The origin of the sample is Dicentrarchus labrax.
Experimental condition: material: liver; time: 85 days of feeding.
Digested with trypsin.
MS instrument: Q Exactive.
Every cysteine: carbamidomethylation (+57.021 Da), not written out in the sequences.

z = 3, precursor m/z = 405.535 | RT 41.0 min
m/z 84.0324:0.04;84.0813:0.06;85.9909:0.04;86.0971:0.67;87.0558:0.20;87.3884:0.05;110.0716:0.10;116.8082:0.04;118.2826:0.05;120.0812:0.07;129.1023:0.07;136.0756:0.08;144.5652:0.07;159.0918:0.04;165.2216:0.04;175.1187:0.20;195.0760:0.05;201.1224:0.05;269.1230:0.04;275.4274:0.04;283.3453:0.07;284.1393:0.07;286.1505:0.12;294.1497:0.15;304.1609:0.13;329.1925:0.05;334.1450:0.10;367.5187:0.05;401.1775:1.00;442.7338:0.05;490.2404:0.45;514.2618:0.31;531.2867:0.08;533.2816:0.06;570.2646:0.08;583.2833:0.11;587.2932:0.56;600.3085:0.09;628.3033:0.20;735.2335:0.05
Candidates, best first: {"REDINPWER": 0.99}
Chemical formula: C52H79N17O17
Explained intensity: 74%
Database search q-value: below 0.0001
Protein match: Alpha-aminoadipic semialdehyde synthase, mitochondrial (aass, A0A8C4F600)
Measured neutral mass: 1213.583 Da
Order not shown by the fragments: R1-E2
Peak labels: 86.0971 [imm. L/I]; 87.0558 [imm. N]; 159.0918 [imm. W]; 175.1187 [y1]; 269.1230 [b2-17]; 284.1393 [int. PW]; 286.1505 [b2]; 294.1497 [y4(2+)]; 304.1609 [y2]; 401.1775 [b3]; 490.2404 [y3]; 514.2618 [b4]; 570.2646 [y4-17]; 587.2932 [y4]; 600.3085 [a5]; 628.3033 [b5]